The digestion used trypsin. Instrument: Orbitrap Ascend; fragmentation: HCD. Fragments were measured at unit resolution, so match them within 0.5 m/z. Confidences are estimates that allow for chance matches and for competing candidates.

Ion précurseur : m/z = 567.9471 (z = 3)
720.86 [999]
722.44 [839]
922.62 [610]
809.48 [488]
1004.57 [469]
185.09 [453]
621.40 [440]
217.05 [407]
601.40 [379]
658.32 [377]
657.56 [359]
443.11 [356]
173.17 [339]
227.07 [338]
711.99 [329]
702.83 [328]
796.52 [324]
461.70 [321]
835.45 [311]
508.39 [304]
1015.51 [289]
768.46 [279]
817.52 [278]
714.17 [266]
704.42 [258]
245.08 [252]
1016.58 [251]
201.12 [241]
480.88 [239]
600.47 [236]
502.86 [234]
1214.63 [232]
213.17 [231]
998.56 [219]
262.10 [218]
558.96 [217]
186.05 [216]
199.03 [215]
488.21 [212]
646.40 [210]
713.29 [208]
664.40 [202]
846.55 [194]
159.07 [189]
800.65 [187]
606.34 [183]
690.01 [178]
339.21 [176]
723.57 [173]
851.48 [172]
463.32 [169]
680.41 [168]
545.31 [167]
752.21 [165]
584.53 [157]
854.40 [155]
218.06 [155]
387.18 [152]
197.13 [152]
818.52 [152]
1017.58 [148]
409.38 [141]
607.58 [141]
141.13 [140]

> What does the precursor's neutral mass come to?
1700.819 Da, the result of (m/z minus 1.00728) times 3.

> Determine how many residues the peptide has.
15 residues.

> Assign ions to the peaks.
463.32,y4
621.40,y6 +GT
722.44,y7 +T
835.45,y8 +L
998.56,y9 +Y
1214.63,y11 +TD
720.86,y13^2 +PE
262.10,b2 +FN
488.21,b4 +PE
704.42,b6 +TD
409.38,y8-18^2
723.57,y7 M+1

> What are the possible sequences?
FNPETDYLTGTDGK(+8.01)K(+8.01) (confident, 99%)